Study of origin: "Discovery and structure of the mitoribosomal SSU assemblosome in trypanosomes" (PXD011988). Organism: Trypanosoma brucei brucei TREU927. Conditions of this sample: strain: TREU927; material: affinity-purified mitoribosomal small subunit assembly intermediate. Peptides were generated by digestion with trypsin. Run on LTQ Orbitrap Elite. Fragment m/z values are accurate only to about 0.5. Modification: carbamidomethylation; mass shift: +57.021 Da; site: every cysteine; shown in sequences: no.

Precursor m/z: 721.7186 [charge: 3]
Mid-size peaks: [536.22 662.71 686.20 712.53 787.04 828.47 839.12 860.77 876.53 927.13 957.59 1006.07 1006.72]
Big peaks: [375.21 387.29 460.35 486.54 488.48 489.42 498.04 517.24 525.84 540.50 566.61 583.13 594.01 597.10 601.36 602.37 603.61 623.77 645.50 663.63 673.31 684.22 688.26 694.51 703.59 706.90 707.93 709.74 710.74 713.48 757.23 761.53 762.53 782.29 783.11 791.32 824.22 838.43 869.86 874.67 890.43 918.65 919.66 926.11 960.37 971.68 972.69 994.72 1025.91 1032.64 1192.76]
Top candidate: IPEGLHTAVNCPICLLSLR
Confidence in the match: confident
Elemental formula: C94H159N27O27S2 | Bond coverage: 10 of 18 | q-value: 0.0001 | From protein: CCHC-type domain-containing protein (28H13.350, Q586W3) | Protein positions: 807-825 | Organism: Trypanosoma brucei | Precursor neutral mass: 2162.134 Da | Stretches of unproven order: P2-A8, S17-R19
What each peak is:
  375.21 y3
  486.54 y8^2+
  488.48 y4
  517.24 b10^2+
  566.61 y9^2+
  597.10 b11^2+
  601.36 y5
  623.77 y10^2+
  645.50 b12^2+
  673.31 y11^2+
  684.22 y18^3+
  761.53 y6
  762.53 y6 isotope
  782.29 b14^2+
  838.43 b15^2+
  874.67 y7
  918.65 b9
  919.66 b9 isotope
  971.68 y8
  972.69 y8 isotope
  1025.91 y18^2+
  1032.64 b10
  1192.76 b11